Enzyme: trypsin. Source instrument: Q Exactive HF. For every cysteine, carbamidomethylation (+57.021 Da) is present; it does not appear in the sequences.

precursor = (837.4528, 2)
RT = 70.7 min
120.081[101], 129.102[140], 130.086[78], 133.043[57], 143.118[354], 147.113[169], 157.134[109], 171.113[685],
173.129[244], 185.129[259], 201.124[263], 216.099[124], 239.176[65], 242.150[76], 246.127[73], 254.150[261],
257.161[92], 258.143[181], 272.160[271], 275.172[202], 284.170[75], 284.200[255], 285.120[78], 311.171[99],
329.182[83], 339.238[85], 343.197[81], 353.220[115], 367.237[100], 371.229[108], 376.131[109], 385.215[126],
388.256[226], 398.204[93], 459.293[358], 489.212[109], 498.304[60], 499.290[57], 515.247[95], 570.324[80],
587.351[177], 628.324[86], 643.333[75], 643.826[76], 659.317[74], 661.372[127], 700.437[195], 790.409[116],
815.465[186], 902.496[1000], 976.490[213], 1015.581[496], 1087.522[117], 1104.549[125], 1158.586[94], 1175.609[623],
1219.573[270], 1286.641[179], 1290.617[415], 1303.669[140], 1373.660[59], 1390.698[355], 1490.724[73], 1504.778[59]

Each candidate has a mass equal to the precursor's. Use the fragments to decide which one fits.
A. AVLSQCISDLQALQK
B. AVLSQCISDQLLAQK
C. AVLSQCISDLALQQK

A = AVLSQCISDLQALQK. Looking at matched b and y ions, we get 18 for A, 15 for B and 16 for C.

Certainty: fairly confident, 90%
Peak annotations: 129.102 y1-H2O; 130.086 y1-NH3; 133.043 immonium C(cam); 143.118 a2; 147.113 y1; 171.113 b2; 173.129 internal-LS-CO; 201.124 internal-LS; 216.099 internal-SQ; 242.150 internal-LQ; 257.161 y2-H2O; 258.143 y2-NH3; 275.172 y2; 284.200 b3; 311.171 internal-LSQ-H2O; 329.182 internal-LSQ; 353.220 b4-H2O; 371.229 b4; 376.131 internal-SQC; 388.256 y3; 459.293 y4; 489.212 internal-LSQC; 499.290 b5; 570.324 y5-NH3; 587.351 y5; 643.333 y11-H2O^2; 643.826 y11-NH3^2; 659.317 b6; 700.437 y6; 815.465 y7; 902.496 y8; 1015.581 y9; 1158.586 y10-NH3; 1175.609 y10; 1286.641 b12; 1303.669 y11; 1390.698 y12
Further peaks fit a co-eluting peptide: LASIADQWEYLTHK [z=2] - 185.129 b2; 272.160 b3; 284.170 y2; 498.304 y4; 661.372 y5; 790.409 y6; 976.490 y7; 1104.549 y8; 1219.573 y9; 1290.617 y10; 1490.724 y12